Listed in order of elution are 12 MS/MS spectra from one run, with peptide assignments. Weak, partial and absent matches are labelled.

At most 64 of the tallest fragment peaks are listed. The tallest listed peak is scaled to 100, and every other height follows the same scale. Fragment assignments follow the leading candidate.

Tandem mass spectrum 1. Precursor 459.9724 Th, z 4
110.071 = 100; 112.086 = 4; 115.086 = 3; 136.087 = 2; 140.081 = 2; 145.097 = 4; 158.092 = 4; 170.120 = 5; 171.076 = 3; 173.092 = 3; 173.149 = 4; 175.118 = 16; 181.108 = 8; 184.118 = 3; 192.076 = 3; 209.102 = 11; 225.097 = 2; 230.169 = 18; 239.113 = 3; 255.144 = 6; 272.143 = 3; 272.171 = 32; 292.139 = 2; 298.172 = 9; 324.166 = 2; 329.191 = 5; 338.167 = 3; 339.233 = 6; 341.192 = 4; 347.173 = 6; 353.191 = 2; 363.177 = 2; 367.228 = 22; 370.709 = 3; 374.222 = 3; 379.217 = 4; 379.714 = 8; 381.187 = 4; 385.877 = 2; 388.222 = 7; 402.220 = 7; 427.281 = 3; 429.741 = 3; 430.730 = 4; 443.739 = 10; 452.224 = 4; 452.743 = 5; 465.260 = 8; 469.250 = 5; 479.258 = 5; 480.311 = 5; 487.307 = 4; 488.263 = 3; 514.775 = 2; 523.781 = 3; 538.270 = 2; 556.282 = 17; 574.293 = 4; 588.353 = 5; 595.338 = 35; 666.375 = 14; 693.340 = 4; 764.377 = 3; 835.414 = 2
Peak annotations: 110.071 = immonium H, 595.338 = b(3), 272.171 = y(2), 367.228 = b(1), 230.169 = intact tag, 556.282 = y(5)-H3PO4, 175.118 = y(1), 666.375 = b(4), 209.102 = internal AH, 443.739 = b(6)-H2O^2, 298.172 = b(3)^2, 181.108 = internal AH-CO, 402.220 = b(5)^2, 339.233 = a(1), 255.144 = y(2)-NH3, 347.173 = y(6)-H3PO4^2, 452.743 = b(6)^2, 479.258 = b(7)-H2O^2, 469.250 = y(4)-H3PO4, 480.311 = b(2), 693.340 = y(6)-H3PO4, 158.092 = y(1)-NH3, 381.187 = internal AHTA, 145.097 = internal TA-CO, 341.192 = y(3)-H3PO4, 112.086 = immonium R-NH3, 764.377 = y(7)-H3PO4, 173.092 = internal TA, 488.263 = b(7)^2, 184.118 = b(1)^2, 523.781 = b(8)^2, 239.113 = internal HT, 225.097 = internal HS, 835.414 = y(8)-H3PO4, 514.775 = b(8)-H2O^2
Suggested sequence: [TMT6plex]-HLDAHTAAHSQS[Phospho]PR [high]
Bond coverage: 10 of 13

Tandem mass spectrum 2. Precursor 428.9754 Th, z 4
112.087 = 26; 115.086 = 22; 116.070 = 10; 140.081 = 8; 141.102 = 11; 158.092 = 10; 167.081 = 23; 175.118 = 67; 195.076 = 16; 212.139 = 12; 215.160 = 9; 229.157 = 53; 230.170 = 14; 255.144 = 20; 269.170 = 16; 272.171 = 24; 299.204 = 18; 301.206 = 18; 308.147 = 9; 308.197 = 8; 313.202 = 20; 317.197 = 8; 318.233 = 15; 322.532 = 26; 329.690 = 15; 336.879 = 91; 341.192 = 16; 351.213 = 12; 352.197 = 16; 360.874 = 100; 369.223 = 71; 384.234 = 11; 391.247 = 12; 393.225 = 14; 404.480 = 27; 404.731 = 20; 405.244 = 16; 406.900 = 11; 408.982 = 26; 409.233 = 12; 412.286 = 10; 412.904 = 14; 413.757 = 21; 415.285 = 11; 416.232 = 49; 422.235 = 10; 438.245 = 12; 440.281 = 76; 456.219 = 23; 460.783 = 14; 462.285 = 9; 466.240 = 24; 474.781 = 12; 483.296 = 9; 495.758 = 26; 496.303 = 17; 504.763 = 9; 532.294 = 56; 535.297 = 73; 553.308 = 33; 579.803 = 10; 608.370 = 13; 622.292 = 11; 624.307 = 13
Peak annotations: 360.874 = b(8)^3, 440.281 = b(2)-NH3, 535.297 = y(5)-H3PO4, 369.223 = y(3), 175.118 = y(1), 532.294 = b(8)-NH3^2, 229.157 = b(2)^2, 404.480 = prec-H3PO4^4, 495.758 = y(9)-H3PO4^2, 322.532 = b(7)^3, 112.087 = immonium R-NH3, 272.171 = y(2), 456.219 = internal PSRD, 313.202 = b(4)^2, 255.144 = y(2)-NH3, 404.731 = prec-H3PO4^4 M+1, 301.206 = b(1), 352.197 = y(3)-NH3, 269.170 = b(3)-NH3^2, 341.192 = internal PSR, 405.244 = b(6)^2, 393.225 = b(9)^3, 230.170 = intact tag, 608.370 = b(4)-NH3, 624.307 = internal PAPSRD, 438.245 = y(4)-H3PO4, 351.213 = y(3)-H2O, 474.781 = b(7)-NH3^2, 579.803 = y(11)-H3PO4^2, 158.092 = y(1)-NH3, 483.296 = b(7)^2
Suggested sequence: [TMT6plex]-ARPAPSRDPS[Phospho]PPR [high]
Bond coverage: 10 of 12

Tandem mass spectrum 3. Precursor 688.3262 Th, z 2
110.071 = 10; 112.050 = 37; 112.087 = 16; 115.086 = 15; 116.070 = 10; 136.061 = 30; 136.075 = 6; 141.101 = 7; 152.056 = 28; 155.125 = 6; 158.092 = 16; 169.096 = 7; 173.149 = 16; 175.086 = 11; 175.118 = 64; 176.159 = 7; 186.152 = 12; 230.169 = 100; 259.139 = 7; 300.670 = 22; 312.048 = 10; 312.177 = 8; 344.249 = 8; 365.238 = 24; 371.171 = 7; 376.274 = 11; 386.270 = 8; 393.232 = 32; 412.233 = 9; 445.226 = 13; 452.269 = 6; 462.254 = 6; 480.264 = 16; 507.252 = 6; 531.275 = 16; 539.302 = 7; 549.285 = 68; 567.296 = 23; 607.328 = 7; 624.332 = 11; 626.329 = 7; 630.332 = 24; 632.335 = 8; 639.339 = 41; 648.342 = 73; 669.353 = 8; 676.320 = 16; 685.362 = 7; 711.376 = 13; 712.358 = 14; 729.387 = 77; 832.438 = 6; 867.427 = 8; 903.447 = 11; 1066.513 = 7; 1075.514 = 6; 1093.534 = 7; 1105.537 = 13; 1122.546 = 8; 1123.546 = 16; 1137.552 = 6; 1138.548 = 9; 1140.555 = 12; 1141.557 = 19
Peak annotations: 230.169 = intact tag, 729.387 = y(7), 549.285 = b(3)-H3PO4, 175.118 = y(1), 639.339 = prec-H3PO4^2, 393.232 = b(1), 365.238 = a(1), 158.092 = y(1)-NH3, 112.087 = immonium R-NH3, 480.264 = b(2), 712.358 = y(7)-NH3, 711.376 = y(7)-H2O, 632.335 = y(6), 259.139 = y(2)-NH3, 452.269 = a(2), 462.254 = b(2)-H2O, 136.075 = immonium Y
Suggested sequence: [TMT6plex]-YSS[Phospho]PPASTTR [high]
Bond coverage: 5 of 9

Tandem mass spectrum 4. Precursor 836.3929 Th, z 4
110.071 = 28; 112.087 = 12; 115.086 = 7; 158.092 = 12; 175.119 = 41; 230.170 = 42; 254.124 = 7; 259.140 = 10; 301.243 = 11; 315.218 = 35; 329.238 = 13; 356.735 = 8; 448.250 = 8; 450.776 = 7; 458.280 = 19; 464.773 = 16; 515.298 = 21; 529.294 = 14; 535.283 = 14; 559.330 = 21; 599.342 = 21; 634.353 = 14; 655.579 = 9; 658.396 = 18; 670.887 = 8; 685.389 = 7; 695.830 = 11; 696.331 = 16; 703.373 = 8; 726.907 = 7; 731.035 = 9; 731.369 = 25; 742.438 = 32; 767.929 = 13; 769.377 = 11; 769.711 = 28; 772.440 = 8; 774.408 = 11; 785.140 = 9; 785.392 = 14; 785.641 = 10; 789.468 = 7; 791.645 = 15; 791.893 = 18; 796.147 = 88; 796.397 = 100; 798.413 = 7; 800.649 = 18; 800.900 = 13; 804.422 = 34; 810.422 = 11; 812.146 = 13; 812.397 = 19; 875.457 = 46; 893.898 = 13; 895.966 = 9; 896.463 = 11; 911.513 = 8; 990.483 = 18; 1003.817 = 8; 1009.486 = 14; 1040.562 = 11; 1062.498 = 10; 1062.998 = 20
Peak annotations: 875.457 = y(9)-H3PO4, 230.170 = intact tag, 175.119 = y(1), 110.071 = immonium H, 559.330 = b(3), 458.280 = b(2), 990.483 = y(10)-H3PO4, 658.396 = b(4), 464.773 = b(6)^2, 696.331 = y(13)-H3PO4^2 M+1, 634.353 = y(6), 535.283 = y(5), 529.294 = b(7)^2, 329.238 = b(1), 112.087 = immonium R-NH3, 158.092 = y(1)-NH3, 301.243 = a(1), 774.408 = y(8)-H3PO4, 1040.562 = b(7)-NH3, 695.830 = y(13)-H3PO4^2, 259.140 = y(2)-NH3, 772.440 = b(5), 911.513 = b(6)-NH3, 703.373 = y(7)-H3PO4, 448.250 = y(4)
Suggested sequence: [TMT6plex]-VETVNREPLTM[Oxidation]HSDREDDTAS[Phospho]VSTATR [high]
Bond coverage: 11 of 26

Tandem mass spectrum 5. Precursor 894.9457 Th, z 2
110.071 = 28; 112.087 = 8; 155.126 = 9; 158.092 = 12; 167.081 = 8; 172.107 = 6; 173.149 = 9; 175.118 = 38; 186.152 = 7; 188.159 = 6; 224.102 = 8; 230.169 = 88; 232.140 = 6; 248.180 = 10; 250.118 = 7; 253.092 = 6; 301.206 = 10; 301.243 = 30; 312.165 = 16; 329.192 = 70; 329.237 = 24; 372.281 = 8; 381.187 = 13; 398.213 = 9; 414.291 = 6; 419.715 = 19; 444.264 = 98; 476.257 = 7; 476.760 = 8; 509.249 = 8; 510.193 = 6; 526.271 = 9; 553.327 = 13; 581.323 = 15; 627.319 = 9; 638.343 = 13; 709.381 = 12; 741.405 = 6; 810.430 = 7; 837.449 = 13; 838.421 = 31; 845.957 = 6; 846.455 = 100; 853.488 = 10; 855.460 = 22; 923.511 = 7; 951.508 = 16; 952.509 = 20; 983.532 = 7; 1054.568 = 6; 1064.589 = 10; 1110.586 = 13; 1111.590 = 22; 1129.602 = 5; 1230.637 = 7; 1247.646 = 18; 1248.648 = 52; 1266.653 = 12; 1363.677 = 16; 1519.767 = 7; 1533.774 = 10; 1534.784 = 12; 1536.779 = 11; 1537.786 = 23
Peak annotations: 444.264 = b(2), 230.169 = intact tag, 329.192 = y(3), 175.118 = y(1), 838.421 = b(6), 301.243 = a(1), 110.071 = immonium H, 329.237 = b(1), 1247.646 = y(12)-H3PO4, 312.165 = y(3)-NH3, 951.508 = b(7), 581.323 = b(3), 553.327 = a(3), 1110.586 = y(11)-H3PO4, 638.343 = b(4), 709.381 = b(5), 158.092 = y(1)-NH3, 1064.589 = b(8), 853.488 = y(8)-H3PO4, 398.213 = y(4)-H3PO4, 627.319 = y(6)-H3PO4, 526.271 = y(5)-H3PO4, 112.087 = immonium R-NH3, 476.760 = b(7)^2 M+1, 923.511 = a(7), 810.430 = a(6), 476.257 = b(7)^2, 232.140 = y(2), 845.957 = prec-H3PO4^2, 510.193 = internal ITQS[Phospho], 253.092 = internal DH
Suggested sequence: [TMT6plex]-VDHGAEIITQS[Phospho]PGR [high]
Bond coverage: 11 of 13

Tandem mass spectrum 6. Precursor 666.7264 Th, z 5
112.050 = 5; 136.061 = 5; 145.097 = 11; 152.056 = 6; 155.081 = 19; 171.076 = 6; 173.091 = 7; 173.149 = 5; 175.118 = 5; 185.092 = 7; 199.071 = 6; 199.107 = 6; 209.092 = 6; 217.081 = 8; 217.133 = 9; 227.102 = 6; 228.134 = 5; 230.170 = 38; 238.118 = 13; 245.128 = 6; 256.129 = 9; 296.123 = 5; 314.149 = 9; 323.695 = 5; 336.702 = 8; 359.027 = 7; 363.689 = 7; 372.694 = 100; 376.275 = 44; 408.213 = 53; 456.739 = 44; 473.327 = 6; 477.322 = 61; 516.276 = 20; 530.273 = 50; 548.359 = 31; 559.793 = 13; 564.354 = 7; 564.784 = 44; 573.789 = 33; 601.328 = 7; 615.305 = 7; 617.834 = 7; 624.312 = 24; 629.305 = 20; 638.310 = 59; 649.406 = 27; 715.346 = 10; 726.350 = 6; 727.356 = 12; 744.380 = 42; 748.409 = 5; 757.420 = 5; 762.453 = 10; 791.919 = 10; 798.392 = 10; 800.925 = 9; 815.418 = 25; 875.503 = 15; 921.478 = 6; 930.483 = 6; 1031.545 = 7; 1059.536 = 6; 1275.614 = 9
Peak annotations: 372.694 = b(5)^2, 477.322 = y(2), 638.310 = b(10)^2, 408.213 = b(6)^2, 530.273 = b(8)^2, 456.739 = b(7)^2, 376.275 = y(1), 564.784 = b(9)-H2O^2, 744.380 = b(5), 230.170 = intact tag, 573.789 = b(9)^2, 548.359 = y(3), 649.406 = y(4), 815.418 = b(6), 629.305 = b(10)-H2O^2, 516.276 = y(8)-H3PO4^2, 155.081 = internal PG, 875.503 = y(6), 238.118 = internal PGT-H2O, 727.356 = b(5)-NH3, 145.097 = internal TA-CO, 715.346 = b(12)^2, 798.392 = b(6)-NH3, 800.925 = y(13)-H3PO4^2, 1275.614 = b(10), 256.129 = internal PGT, 217.133 = internal PF-CO, 217.081 = internal SE, 173.091 = internal TA, 363.689 = b(5)-H2O^2, 1031.545 = y(8)-H3PO4, 185.092 = internal PS, 227.102 = internal EP, 1059.536 = b(8), 930.483 = y(16)-H3PO4^2, 199.107 = internal EP-CO, 245.128 = internal PF, 209.092 = internal EP-H2O, 199.071 = internal SE-H2O
Suggested sequence: [TMT6plex]-RGEGDAPFSEPGTTSTQRPSS[Phospho]PETATK[TMT6plex] [low]; alternatively [TMT6plex]-RGEGDAPFSEPGTTSTQRPS[Phospho]SPETATK[TMT6plex] [very low]; alternatively [TMT6plex]-RGEGDAPFSEPGTTST[Phospho]QRPSSPETATK[TMT6plex] [very low]; alternatively [TMT6plex]-RGEGDAPFSEPGTTS[Phospho]TQRPSSPETATK[TMT6plex] [very low]

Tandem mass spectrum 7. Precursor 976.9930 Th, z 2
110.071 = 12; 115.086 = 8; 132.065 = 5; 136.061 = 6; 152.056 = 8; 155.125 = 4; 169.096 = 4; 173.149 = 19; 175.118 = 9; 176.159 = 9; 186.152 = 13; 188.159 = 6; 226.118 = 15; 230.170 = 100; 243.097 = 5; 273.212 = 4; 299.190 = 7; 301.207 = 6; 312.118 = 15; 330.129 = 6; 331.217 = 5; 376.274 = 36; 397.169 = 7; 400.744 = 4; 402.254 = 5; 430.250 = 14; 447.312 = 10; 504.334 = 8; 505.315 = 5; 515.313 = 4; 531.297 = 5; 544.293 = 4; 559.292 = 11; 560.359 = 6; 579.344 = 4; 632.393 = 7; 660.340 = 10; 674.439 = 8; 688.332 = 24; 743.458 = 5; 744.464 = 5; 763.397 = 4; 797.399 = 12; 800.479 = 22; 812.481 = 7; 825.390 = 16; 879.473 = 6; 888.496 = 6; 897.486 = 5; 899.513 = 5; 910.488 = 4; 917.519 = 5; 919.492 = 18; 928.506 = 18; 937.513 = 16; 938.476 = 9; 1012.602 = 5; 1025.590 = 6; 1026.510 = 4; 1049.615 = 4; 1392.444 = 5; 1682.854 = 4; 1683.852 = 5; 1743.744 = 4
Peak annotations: 230.170 = intact tag, 376.274 = y(1), 688.332 = b(4), 825.390 = b(5), 430.250 = b(2), 797.399 = a(5), 110.071 = immonium H, 559.292 = b(3), 447.312 = y(2), 660.340 = a(4), 938.476 = b(6), 674.439 = y(5), 301.207 = b(1), 531.297 = a(3), 917.519 = y(8)-H3PO4, 743.458 = y(6)-H3PO4, 402.254 = a(2), 273.212 = a(1)
Suggested sequence: [TMT6plex]-AEEEHLSSS[Phospho]GGLAK[TMT6plex] [medium]; alternatively [TMT6plex]-AEEEHLSS[Phospho]SGGLAK[TMT6plex] [very low]; alternatively [TMT6plex]-AEEEHLS[Phospho]SSGGLAK[TMT6plex] [very low]

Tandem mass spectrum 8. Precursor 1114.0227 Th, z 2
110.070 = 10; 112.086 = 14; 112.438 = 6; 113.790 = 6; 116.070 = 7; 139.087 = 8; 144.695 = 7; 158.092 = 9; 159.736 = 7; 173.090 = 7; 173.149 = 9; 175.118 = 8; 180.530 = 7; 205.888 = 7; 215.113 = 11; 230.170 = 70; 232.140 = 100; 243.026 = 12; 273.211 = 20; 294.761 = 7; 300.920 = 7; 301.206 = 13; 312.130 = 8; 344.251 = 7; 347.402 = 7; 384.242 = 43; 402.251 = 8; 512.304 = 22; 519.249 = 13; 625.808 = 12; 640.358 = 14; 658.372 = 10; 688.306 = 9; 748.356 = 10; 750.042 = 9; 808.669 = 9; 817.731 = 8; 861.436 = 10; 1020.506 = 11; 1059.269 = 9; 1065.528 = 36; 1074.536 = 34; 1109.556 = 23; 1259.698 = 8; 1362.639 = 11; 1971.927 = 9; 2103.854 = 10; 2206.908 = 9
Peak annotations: 232.140 = y(2), 230.170 = intact tag, 384.242 = b(2)-H3PO4, 1109.556 = y(10), 512.304 = b(3)-H3PO4, 273.211 = a(1), 112.086 = immonium R-NH3, 640.358 = b(4)-H3PO4, 301.206 = b(1), 519.249 = y(5), 1020.506 = b(7)-H3PO4, 215.113 = y(2)-NH3, 110.070 = immonium H, 748.356 = y(7), 861.436 = y(8), 158.092 = y(1)-NH3, 175.118 = y(1), 173.090 = internal TA
Suggested sequence: [TMT6plex]-AT[Phospho]QQQHDFTLTQTADGR [high]
Bond coverage: 7 of 16

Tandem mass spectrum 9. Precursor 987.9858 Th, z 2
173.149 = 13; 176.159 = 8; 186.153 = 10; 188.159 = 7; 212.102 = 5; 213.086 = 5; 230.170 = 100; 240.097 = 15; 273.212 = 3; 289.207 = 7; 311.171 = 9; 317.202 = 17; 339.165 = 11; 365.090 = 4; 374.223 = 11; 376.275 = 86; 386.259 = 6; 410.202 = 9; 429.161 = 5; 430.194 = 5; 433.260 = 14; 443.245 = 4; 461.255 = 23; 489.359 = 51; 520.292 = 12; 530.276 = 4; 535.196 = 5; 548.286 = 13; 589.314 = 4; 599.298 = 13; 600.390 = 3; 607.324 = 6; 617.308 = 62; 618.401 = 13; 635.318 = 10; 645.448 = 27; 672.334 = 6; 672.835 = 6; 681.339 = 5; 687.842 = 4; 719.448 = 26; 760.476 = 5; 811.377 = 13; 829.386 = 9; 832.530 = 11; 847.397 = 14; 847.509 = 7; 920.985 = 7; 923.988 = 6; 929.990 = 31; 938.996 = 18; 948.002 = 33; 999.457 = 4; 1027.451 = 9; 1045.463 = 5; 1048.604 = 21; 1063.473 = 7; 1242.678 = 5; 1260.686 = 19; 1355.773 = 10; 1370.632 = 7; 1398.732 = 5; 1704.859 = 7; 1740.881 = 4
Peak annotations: 230.170 = intact tag, 376.275 = y(1), 617.308 = b(5)-H3PO4, 489.359 = y(2), 719.448 = y(4), 461.255 = b(3), 1048.604 = y(7), 1260.686 = y(9), 938.996 = prec-H3PO4^2, 317.202 = b(1), 433.260 = a(3), 618.401 = y(3), 548.286 = b(4), 520.292 = a(4), 832.530 = y(5), 374.223 = b(2), 829.386 = b(7)-H3PO4, 289.207 = a(1), 1045.463 = b(9)-H3PO4, 213.086 = internal PD, 429.161 = internal PDSE, 1242.678 = y(9)-H2O, 443.245 = b(3)-H2O, 530.276 = b(4)-H2O, 600.390 = y(3)-H2O
Suggested sequence: [TMT6plex]-SGSSS[Phospho]PDSEITELK[TMT6plex] [fairly high]
Bond coverage: 11 of 13

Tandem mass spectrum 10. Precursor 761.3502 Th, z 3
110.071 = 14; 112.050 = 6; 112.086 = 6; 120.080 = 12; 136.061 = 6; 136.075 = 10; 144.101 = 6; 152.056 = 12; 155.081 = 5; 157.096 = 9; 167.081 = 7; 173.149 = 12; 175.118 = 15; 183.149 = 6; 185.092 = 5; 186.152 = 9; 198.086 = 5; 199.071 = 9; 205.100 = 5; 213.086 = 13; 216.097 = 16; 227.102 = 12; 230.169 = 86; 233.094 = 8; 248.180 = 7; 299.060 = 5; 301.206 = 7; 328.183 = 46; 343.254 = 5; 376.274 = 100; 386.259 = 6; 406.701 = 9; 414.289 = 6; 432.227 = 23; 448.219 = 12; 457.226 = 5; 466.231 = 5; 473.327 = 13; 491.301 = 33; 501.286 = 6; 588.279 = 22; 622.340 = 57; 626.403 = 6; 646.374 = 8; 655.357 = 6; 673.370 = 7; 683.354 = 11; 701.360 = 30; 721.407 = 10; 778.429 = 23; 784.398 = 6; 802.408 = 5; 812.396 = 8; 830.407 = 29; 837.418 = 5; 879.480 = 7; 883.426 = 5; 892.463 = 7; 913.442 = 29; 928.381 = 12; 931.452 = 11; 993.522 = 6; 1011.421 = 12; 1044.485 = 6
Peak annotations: 376.274 = y(1), 230.169 = intact tag, 622.340 = y(3), 491.301 = y(2), 701.360 = b(5)-H3PO4, 830.407 = b(6)-H3PO4, 432.227 = b(2), 778.429 = y(5), 588.279 = b(4)-H3PO4, 216.097 = internal NT, 1011.421 = b(7)-H2O, 928.381 = b(6), 931.452 = b(7)-H3PO4, 721.407 = y(4), 157.096 = internal GV, 233.094 = internal TM, 879.480 = y(6), 993.522 = y(7), 205.100 = internal TM-CO, 198.086 = internal NT-H2O
Suggested sequence: [TMT6plex]-SDSS[Phospho]LETMENTGVMDK[TMT6plex] [medium]; alternatively [TMT6plex]-SDS[Phospho]SLETMENTGVMDK[TMT6plex] [very low]

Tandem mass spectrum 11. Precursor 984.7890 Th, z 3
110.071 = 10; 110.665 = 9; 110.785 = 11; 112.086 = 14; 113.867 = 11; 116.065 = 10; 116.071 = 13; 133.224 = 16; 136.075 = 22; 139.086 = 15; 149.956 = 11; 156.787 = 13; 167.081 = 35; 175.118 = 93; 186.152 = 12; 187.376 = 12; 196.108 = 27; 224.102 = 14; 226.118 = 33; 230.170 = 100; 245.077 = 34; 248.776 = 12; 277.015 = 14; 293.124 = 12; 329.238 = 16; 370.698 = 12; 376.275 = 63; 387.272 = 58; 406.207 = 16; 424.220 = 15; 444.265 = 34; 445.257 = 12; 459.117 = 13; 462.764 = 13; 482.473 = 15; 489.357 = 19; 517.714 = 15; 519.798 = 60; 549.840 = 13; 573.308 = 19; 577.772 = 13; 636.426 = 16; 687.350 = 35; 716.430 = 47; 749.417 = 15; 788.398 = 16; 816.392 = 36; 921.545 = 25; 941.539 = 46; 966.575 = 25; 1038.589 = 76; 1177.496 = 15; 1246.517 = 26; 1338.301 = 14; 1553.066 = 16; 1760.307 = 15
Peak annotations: 230.170 = intact tag, 175.118 = y(1), 1038.589 = y(9), 519.798 = y(9)^2, 387.272 = y(3), 716.430 = y(6), 941.539 = y(8), 816.392 = b(5), 687.350 = b(4), 245.077 = internal DE, 444.265 = b(2), 226.118 = internal PQ, 1246.517 = b(9)-H2O, 573.308 = b(3), 788.398 = a(5), 329.238 = b(1), 1177.496 = b(8), 424.220 = internal PPQT, 112.086 = immonium R-NH3, 462.764 = y(8)-NH3^2
Suggested sequence: [TMT6plex]-VDENENC[Carbamidomethyl]SSLGS[Phospho]PSEPPQTLDLVR [low]; alternatively [TMT6plex]-VDENENC[Carbamidomethyl]SSLGSPS[Phospho]EPPQTLDLVR [very low]; alternatively [TMT6plex]-VDENENC[Carbamidomethyl]SS[Phospho]LGSPSEPPQTLDLVR [very low]

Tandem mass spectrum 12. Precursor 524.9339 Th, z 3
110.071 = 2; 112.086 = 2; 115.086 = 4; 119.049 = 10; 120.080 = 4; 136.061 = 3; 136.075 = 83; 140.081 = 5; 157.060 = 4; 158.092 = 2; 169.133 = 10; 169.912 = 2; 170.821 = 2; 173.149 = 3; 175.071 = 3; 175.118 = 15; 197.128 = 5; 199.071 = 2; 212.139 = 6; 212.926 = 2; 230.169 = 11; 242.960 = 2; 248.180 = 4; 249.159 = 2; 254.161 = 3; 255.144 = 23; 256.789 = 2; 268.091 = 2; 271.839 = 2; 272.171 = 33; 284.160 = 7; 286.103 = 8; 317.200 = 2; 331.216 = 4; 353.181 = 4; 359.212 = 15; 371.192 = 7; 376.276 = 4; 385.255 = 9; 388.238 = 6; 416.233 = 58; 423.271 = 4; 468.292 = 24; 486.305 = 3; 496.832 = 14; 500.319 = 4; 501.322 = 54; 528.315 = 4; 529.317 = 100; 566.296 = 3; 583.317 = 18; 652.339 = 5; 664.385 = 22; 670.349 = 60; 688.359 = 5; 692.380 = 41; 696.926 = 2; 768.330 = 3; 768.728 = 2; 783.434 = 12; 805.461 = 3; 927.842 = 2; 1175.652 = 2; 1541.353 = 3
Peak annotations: 529.317 = b(3), 136.075 = immonium Y, 670.349 = y(6)-H3PO4, 416.233 = b(2), 501.322 = a(3), 692.380 = b(4), 272.171 = y(2), 468.292 = y(4)-H3PO4, 255.144 = y(2)-NH3, 664.385 = a(4), 583.317 = y(5)-H3PO4, 359.212 = b(1), 175.118 = y(1), 783.434 = y(7)-H3PO4, 230.169 = intact tag, 385.255 = y(3), 388.238 = a(2), 331.216 = a(1), 805.461 = b(5), 768.330 = y(6), 254.161 = y(2)-H2O, 112.086 = immonium R-NH3, 158.092 = y(1)-NH3
Suggested sequence: [TMT6plex]-EGLYLSDT[Phospho]LPR [fairly high]; alternatively [TMT6plex]-EGLYLS[Phospho]DTLPR [very low]
Bond coverage: 8 of 10

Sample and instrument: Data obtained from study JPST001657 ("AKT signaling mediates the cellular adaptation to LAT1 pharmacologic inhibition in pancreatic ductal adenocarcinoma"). Sample source (organism): Homo sapiens. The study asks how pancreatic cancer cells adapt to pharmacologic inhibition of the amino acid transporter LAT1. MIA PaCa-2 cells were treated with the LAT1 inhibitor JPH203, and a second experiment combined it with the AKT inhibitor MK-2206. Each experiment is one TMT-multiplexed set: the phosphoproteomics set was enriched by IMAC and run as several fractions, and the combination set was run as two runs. The protease used was trypsin. The instrument was Q Exactive.